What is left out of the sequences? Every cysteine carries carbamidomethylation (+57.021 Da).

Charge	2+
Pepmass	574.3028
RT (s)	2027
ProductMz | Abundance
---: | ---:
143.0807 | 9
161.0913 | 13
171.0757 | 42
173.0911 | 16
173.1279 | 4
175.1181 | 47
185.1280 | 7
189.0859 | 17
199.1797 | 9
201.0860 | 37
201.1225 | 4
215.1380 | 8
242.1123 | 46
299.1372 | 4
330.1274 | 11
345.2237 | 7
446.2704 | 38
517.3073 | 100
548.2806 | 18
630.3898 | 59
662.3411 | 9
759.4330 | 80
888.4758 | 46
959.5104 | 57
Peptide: STAEEIATAVR, probability 0.99
Modifications: none; Chemical formula: C47H82N14O19; Explained intensity: 90%; Bonds covered: 8 of 10; Observed mass: 1146.591 Da; Termini: one end was not made by the enzyme
Peak assignments: 175.1181 y1+ +R, 345.2237 y3+ +AV, 446.2704 y4+ +T, 517.3073 y5+ +A, 630.3898 y6+ +I, 759.4330 y7+ +E, 888.4758 y8+ +E, 959.5104 y9+ +A, 189.0859 b2+ +ST, 171.0757 b2-H2O+, 242.1123 b3-H2O+, 161.0913 a2+, 173.0911 internal TA, 185.1280 internal IA, 201.0860 internal AE, 330.1274 internal AEE

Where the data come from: Sample details: organism: Homo sapiens; material: dental calculus (archaeological); extract: SP3 protein extraction, trypsin digest. Enzymatic digestion was performed using trypsin. Data acquired on Q Exactive.